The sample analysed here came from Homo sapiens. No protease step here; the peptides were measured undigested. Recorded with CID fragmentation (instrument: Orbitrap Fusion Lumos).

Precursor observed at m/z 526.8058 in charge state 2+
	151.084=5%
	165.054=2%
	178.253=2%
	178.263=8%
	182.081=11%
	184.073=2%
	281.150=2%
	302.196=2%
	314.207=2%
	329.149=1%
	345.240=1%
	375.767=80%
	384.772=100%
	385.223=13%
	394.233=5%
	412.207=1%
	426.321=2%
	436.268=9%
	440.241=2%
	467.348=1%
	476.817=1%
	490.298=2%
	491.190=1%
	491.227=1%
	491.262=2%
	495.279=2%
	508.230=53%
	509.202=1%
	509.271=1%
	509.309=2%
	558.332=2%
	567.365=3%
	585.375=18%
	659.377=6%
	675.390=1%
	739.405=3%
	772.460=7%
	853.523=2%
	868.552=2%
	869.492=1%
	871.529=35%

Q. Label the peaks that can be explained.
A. y1 = 182.081, y2 = 281.150, y3 = 394.233, y4 = 495.279, y6 = 739.405, b3 = 314.207, b5 = 558.332, b6 = 659.377, b7 = 772.460, b8 = 871.529, b8-H2O = 853.523

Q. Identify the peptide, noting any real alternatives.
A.
* IISPFTLVY, confident, 99%

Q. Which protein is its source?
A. Lysosomal cobalamin transporter ABCD4 (ABCD4, O14678), residues 165 to 173.